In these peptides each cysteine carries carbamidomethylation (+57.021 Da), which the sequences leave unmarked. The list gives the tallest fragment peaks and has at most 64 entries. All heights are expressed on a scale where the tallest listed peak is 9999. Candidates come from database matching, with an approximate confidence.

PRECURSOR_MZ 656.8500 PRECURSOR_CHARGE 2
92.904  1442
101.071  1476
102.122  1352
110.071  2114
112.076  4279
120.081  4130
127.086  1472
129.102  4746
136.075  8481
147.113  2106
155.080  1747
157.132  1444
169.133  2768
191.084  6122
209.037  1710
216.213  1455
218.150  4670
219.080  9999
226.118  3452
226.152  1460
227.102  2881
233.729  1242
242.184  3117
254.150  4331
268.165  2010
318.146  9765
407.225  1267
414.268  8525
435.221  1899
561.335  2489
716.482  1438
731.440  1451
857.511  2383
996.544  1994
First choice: M(ox)AVYTGIFPVAK, probability 0.99
Modified residues: oxidation on M1; Elemental formula: C62H97N13O16S; Explained intensity: 65%; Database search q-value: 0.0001
Annotation:
92.904  1442 "?"
101.071  1476 "?"
102.122  1352 "?"
110.071  2114 "?"
112.076  4279 "?"
120.081  4130 "imm F"
127.086  1472 "?"
129.102  4746 "y1-H2O"
136.075  8481 "imm Y"
147.113  2106 "y1"
155.080  1747 "b2-CH4SO"
157.132  1444 "?"
169.133  2768 "?"
191.084  6122 "a2"
209.037  1710 "?"
216.213  1455 "?"
218.150  4670 "y2"
219.080  9999 "b2"
226.118  3452 "?"
226.152  1460 "?"
227.102  2881 "?"
233.729  1242 "?"
242.184  3117 "?"
254.150  4331 "b3-CH4SO"
268.165  2010 "PVA internal"
318.146  9765 "b3"
407.225  1267 "?"
414.268  8525 "y4"
435.221  1899 "AVYT internal"
561.335  2489 "y5"
716.482  1438 "?"
731.440  1451 "y7"
857.511  2383 "?"
996.544  1994 "?"

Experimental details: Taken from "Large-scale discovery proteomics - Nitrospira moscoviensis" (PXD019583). Organism(s): Nitrospira moscoviensis. Digestion protease: trypsin. Note that the instrument was Q Exactive.